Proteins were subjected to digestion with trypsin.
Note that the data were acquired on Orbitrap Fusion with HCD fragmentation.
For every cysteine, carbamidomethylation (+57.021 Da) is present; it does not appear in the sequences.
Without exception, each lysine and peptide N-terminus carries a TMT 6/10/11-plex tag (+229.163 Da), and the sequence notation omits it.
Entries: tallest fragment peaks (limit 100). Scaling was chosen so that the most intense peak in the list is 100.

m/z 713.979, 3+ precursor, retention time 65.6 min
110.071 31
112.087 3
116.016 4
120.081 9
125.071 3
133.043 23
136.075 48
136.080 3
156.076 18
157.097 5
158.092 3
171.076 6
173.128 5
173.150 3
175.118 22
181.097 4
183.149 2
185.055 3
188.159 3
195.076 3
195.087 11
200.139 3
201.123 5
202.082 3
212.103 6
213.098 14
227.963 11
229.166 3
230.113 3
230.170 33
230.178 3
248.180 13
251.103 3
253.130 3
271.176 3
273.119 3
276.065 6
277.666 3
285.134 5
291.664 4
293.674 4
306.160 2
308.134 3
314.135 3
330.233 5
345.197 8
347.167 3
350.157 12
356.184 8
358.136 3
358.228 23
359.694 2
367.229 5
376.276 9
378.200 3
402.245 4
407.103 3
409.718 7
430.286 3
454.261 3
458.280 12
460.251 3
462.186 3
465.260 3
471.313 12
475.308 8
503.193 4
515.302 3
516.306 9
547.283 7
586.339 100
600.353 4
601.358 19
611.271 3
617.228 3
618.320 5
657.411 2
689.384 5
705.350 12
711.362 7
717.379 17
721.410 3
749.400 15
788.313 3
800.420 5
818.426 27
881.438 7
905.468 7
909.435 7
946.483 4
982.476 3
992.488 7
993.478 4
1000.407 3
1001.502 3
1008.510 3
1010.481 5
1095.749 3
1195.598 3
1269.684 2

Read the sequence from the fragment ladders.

The precursor is at m/z 713.979, its charge is 3+, and its neutral mass is 2138.915 Da.

Start at 19.018 (water plus a proton) and follow the y series from the C-terminus:
y1 156.076: +137.058 = H
y2 213.098: +57.022 = G
y3 350.157: +137.059 = H
y5 611.271: +261.114 = a mass that would fit F + N
Last y ion to MH+: 1528.65 = a gap of unknown composition

b series, reading in from the N-terminus, initial value a proton (1.007):
b1 358.228: +357.221 = Q with the terminal +229.16
b2 471.313: +113.085 = L/I
b3 586.339: +115.026 = D
b4 749.400: +163.061 = Y
b5 909.435: +160.035 = C(+57.02)
b6 1010.481: +101.046 = T

Across the two ladders, b 1010.481 to the complement of y 611.271: 519.18 = a gap of unknown composition

Together the steps give QLDYCT[519.18 Da][261.114 Da]HGH, with each open stretch written as its mass. Leu and Ile weigh the same, so both are written L.

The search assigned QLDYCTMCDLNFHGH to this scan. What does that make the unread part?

519.18 = MC[Carbamidomethyl]DL (calculated 519.182)
261.114 = NF (calculated 261.111)
Peptide mass: 2138.918 Da (calculated).

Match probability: 0.99
Ion assignments: {"b3": 586.339, "imm(Y)": 136.075, "cleaved tag": 230.170, "imm(H)": 110.071, "b1": 358.228, "imm(C(cam))": 133.043, "y1": 156.076, "b4": 749.400, "y2": 213.098, "b2": 471.313, "y3": 350.157, "y2-H2O": 195.087, "imm(F)": 120.081, "a5": 881.438, "b5": 909.435, "b6": 1010.481, "a1": 330.233, "int(CDLN)": 503.193, "a4": 721.410, "int(MCD)": 407.103, "y5": 611.271}